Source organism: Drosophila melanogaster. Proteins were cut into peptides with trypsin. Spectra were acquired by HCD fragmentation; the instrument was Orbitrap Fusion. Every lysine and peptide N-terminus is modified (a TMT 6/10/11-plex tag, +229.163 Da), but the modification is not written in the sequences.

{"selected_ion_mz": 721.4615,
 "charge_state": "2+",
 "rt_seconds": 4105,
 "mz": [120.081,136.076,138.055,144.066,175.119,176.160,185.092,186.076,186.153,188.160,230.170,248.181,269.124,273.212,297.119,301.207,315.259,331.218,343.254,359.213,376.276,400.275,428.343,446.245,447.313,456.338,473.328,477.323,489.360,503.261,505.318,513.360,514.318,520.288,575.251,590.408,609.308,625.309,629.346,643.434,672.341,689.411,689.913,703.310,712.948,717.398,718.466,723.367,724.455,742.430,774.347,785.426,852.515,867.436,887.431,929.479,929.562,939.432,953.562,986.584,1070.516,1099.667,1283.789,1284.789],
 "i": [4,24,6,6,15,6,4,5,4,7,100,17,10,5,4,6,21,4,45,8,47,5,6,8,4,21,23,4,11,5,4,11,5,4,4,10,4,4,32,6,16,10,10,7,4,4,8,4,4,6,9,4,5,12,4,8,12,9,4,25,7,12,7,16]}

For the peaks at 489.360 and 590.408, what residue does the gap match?
The separation is 101.048, consistent with threonine (T) at residue mass 101.048.

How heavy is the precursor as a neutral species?
Evaluating 2 × (m/z − 1.00728) gives 1440.908 Da.

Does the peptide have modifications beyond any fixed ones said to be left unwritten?
The answer is no.

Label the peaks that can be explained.
tag ion (230.170), internal GPN (269.124), a1 (315.259), b1 (343.254), y1 (376.276), a2 (428.343), b2 (456.338), y2 (489.360), b3 (513.360), y3 (590.408), y4-H2O (643.434), precursor-NH3(2+) (712.948), y5 (718.466), b5 (724.455), b7 (852.515), y7 (929.562), b8 (953.562), y8 (986.584), y9 (1099.667)

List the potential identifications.
LIGPNGATLK, very high